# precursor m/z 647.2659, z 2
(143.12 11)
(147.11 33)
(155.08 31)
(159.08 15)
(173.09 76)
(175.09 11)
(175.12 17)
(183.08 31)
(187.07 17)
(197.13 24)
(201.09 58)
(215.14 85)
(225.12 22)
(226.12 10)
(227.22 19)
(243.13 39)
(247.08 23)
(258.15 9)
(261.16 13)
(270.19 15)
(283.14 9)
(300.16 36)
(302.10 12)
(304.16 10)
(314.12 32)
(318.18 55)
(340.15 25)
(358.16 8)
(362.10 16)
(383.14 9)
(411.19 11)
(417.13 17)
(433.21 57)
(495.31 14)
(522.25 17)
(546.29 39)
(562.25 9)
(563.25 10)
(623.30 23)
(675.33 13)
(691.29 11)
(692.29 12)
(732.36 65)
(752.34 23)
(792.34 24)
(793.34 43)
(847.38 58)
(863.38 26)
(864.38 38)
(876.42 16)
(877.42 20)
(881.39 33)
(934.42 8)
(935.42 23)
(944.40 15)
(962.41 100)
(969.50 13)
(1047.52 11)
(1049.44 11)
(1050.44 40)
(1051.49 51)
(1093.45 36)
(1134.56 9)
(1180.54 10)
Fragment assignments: [(147.11, "y1"), (159.08, "int GE-CO"), (173.09, "a2"), (183.08, "b2-H2O"), (187.07, "int GE"), (201.09, "b2"), (215.14, "int EI-CO"), (225.12, "int EI-H2O"), (243.13, "int EI"), (247.08, "int MD"), (261.16, "y2"), (300.16, "int GEI"), (302.10, "int DGE"), (314.12, "b3-H2O"), (318.18, "y3"), (340.15, "int EID-H2O"), (358.16, "int EID"), (362.10, "int MDD"), (417.13, "int DDGE"), (433.21, "y4"), (546.29, "y5"), (675.33, "y6"), (732.36, "y7"), (847.38, "y8"), (944.40, "y9-H2O"), (962.41, "y9"), (1093.45, "y10")]
Rank 1: EAMDDGEIDGNK (prob. 0.99)
Molecular formula: C50H80N14O24S | Calculated monoisotopic mass: 1292.5191 Da | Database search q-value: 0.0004 | Organism: Danio rerio

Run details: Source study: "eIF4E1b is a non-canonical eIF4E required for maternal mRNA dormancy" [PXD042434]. Derived from Danio rerio. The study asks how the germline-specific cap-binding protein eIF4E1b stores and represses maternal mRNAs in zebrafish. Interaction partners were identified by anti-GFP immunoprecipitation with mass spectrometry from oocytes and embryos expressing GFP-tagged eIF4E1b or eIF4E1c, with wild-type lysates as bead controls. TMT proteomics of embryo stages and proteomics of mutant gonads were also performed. Digestion enzyme: trypsin. Acquired with HCD fragmentation.